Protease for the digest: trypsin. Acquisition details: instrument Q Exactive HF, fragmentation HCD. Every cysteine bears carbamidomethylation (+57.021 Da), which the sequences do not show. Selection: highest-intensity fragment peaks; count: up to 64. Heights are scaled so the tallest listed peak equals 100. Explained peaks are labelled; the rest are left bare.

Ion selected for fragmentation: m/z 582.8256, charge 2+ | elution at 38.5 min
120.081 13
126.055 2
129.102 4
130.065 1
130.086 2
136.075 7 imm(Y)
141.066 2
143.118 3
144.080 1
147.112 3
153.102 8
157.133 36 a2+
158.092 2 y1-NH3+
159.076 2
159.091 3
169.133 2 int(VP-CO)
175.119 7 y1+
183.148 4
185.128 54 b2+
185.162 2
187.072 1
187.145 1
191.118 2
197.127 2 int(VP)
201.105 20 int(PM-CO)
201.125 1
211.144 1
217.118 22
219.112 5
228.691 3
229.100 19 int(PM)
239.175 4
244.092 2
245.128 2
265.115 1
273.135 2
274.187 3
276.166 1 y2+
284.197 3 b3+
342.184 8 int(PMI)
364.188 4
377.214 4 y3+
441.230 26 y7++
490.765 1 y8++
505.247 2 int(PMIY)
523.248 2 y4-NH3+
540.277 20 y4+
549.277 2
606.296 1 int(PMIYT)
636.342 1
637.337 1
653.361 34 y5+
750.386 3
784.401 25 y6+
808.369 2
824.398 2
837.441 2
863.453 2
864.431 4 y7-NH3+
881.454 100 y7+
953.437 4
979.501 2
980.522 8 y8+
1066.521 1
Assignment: ALVPMIYTTR, 99%
Monoisotopic mass: 1163.6373 Da
Error: -0.5 ppm
Cleavages seen: 8 of 9
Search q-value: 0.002